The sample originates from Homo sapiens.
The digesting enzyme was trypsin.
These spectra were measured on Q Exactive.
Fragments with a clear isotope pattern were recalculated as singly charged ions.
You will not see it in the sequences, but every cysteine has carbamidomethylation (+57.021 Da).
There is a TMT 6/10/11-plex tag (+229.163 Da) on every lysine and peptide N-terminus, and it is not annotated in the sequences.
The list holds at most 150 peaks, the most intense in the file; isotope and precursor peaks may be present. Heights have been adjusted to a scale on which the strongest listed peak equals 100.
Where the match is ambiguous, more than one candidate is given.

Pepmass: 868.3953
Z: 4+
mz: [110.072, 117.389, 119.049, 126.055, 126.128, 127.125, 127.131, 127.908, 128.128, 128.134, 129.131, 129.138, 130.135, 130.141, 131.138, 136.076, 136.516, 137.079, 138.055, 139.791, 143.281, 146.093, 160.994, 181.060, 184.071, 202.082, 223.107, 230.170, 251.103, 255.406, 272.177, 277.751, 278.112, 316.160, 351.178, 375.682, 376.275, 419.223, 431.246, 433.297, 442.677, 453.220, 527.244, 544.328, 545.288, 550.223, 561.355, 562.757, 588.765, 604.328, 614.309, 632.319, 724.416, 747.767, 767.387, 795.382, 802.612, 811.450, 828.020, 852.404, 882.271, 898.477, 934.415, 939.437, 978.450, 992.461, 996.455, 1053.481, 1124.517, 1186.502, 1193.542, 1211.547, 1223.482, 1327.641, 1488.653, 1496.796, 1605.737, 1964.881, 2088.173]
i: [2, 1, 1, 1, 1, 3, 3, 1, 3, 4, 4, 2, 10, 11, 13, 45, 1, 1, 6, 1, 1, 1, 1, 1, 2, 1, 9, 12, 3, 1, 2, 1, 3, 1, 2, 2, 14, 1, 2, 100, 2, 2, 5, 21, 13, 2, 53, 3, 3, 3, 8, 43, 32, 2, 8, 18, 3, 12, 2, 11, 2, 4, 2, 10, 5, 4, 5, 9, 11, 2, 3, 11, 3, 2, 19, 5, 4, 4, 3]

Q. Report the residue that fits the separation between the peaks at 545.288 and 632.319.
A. Difference 87.031, in line with serine (S) (residue mass 87.032).

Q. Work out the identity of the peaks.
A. 376.275 is y1, 433.297 is y2, 561.355 is y3, 724.416 is y4, 811.450 is y5, 898.477 is y6, 1327.641 is y13, 431.246 is b3, 545.288 is b4, 632.319 is b5, 795.382 is b6, 852.404 is b7, 939.437 is b8, 996.455 is b9, 1053.481 is b10, 1124.517 is b11, 1211.547 is b12, 1488.653 is b14, 544.328 is y3-NH3, 614.309 is b5-H2O, 978.450 is b9-H2O, 1193.542 is b12-H2O, 604.328 is a5, 767.387 is a6, 184.071 is NS-H2O internal, 202.082 is NS internal, 223.107 is SY-CO internal, 251.103 is SY internal, 278.112 is YN internal, 110.072 is H immonium, 136.076 is Y immonium, 230.170 is cleaved tag, 126.128 is tag reporter, 127.125 is tag reporter, 127.131 is tag reporter, 128.128 is tag reporter, 128.134 is tag reporter, 129.131 is tag reporter, 129.138 is tag reporter, 130.135 is tag reporter, 130.141 is tag reporter, 131.138 is tag reporter, 137.079 is Y immonium 13C

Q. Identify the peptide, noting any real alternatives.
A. SGGNSYGSGGASYNPGSHGGYGGGSGGGSSYQGK
Posterior probability: 99%
Other possibilities: -